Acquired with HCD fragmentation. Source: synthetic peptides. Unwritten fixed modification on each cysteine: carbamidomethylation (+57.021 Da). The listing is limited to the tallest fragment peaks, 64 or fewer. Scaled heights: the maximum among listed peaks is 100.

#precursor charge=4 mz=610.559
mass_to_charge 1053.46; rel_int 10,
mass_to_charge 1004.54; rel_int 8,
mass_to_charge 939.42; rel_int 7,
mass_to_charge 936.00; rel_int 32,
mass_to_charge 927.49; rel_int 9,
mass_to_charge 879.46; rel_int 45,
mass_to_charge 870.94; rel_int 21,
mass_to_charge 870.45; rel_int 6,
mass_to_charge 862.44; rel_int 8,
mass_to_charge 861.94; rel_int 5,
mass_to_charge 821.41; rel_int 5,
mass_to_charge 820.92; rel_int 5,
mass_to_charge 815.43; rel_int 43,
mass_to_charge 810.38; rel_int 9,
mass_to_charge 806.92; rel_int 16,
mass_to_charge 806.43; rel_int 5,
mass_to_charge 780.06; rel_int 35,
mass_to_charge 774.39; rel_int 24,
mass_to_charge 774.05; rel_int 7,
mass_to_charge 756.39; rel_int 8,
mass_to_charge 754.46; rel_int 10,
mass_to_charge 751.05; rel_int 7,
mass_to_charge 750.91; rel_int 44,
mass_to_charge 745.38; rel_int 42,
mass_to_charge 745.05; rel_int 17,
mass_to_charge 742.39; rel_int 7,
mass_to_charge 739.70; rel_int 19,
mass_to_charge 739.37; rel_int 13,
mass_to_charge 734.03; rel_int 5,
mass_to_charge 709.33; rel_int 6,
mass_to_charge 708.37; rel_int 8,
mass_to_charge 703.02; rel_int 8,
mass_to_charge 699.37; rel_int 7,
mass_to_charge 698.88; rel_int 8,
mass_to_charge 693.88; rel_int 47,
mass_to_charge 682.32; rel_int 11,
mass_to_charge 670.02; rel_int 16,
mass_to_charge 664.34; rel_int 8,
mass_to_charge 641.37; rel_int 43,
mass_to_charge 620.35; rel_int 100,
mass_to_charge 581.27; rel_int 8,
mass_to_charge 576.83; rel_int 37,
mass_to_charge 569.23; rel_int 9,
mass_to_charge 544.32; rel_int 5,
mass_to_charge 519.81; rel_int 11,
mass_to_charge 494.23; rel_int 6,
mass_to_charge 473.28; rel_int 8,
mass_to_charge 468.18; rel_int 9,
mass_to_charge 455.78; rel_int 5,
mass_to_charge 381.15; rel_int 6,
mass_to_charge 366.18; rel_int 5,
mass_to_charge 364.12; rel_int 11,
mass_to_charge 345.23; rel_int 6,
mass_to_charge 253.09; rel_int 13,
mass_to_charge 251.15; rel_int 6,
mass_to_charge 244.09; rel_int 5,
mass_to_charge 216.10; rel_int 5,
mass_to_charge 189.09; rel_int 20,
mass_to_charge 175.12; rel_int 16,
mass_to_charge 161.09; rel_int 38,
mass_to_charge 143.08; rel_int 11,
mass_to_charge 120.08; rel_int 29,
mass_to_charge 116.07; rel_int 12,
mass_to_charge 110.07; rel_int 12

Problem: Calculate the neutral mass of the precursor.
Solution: The neutral mass is 2438.207 Da, from (m/z − 1.00728) × 4.

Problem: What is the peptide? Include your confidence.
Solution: TSQDHLQENFSNQRIPAQGIR - 99%

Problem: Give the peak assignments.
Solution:
y11++	620.35
y12++	693.88
y15++	879.46
y13++	750.91
y14++	815.43
y6+	641.37
a2+	161.09
y10++	576.83
y20+++	780.06
y16++	936.00
F immonium	120.08
y15-NH3++	870.94
b2+	189.09
y1+	175.12
y17+++	670.02
y14-NH3++	806.92
internal DH	253.09
H immonium	110.07
y9++	519.81
b6+	682.32
b9+	1053.46
y7+	754.46
b7+	810.38
b5+	569.23
internal SQDH	468.18
y16-NH3++	927.49
y17++	1004.54
y18+++	708.37
y4+	473.28
y19+++	751.05
y13-NH3++	742.39
b8+	939.42
y3+	345.23
internal QDHL	494.23
y15-H2O++	870.45
internal HL	251.15
internal QDH	381.15
internal SQ	216.10
y5+	544.32
internal DHL	366.18
y8++	455.78
y14-H2O++	806.43
internal QD	244.09

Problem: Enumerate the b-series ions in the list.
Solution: b2, b5, b6, b7, b8 and b9.

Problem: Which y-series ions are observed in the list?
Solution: y1, y3, y4, y5, y6, y7, y8, y9, y10, y11, y12, y13, y14, y15, y16, y17, y18, y19 and y20.

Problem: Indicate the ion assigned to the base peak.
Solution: Ion y11++ is the peak at m/z 620.35: the last 11 residues (SNQRIPAQGIR), charge 2+.